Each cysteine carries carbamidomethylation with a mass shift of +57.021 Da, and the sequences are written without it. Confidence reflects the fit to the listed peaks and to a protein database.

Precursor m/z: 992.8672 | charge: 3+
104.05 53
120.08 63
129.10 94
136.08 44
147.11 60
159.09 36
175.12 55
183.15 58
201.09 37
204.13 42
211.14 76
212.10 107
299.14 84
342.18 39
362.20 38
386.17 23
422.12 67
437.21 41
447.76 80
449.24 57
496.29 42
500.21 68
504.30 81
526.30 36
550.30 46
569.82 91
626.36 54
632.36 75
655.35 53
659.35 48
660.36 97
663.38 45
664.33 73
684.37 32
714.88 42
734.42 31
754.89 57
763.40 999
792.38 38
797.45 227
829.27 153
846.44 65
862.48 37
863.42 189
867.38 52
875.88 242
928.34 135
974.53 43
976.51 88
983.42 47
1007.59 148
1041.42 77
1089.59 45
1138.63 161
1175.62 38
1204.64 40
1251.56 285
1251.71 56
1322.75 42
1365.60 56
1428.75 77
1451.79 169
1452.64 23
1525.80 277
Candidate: KIQENALPLMLAEPPQNLIAQSQSGTGK (near certain)
Calculated monoisotopic mass: 2975.5750 Da | Intensity explained: 64% | Cleavages seen: 18 of 27 | Protein match: ATP-dependent RNA helicase DDX19B (DDX19B, Q9UMR2) | Organism: Homo sapiens | Neutral mass: 2975.580 Da | Order taken from the database: K1-A6, P15-N17, S22-Q23, G25-T26
Assigned peaks:
104.05 53 Imm-M
120.08 63 ?
129.10 94 y1-H2O+
136.08 44 ?
147.11 60 y1+
159.09 36 ?
175.12 55 ?
183.15 58 int. LP-CO
201.09 37 int. AE
204.13 42 y2+
211.14 76 int. LP
212.10 107 ?
299.14 84 ?
342.18 39 int. PLM
362.20 38 y4+
386.17 23 ?
422.12 67 ?
437.21 41 int. PPQN
447.76 80 b8++
449.24 57 y5+
496.29 42 ?
500.21 68 ?
504.30 81 b9++
526.30 36 int. PLMLA
550.30 46 int. PPQNL
569.82 91 b10++
626.36 54 b11++
632.36 75 ?
655.35 53 int. PLMLAE
659.35 48 ?
660.36 97 ?
663.38 45 int. PPQNLI
664.33 73 y7+
684.37 32 b6+
714.88 42 y14++
734.42 31 ?
754.89 57 y15-NH3++
763.40 999 y15++
792.38 38 y8+
797.45 227 b7+
829.27 153 ?
846.44 65 ?
862.48 37 ?
863.42 189 y9+
867.38 52 ?
875.88 242 ?
928.34 135 ?
974.53 43 ?
976.51 88 y10+
983.42 47 ?
1007.59 148 b9+
1041.42 77 ?
1089.59 45 y11+
1138.63 161 b10+
1175.62 38 ?
1204.64 40 ?
1251.56 285 ?
1251.71 56 b11+
1322.75 42 b12+
1365.60 56 ?
1428.75 77 y14+
1451.79 169 b13+
1452.64 23 ?
1525.80 277 y15+

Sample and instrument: Sample from Homo sapiens. The sample: material: bladder tissue; method: LC-MS/MS, Q Exactive HF. Fragmented by HCD.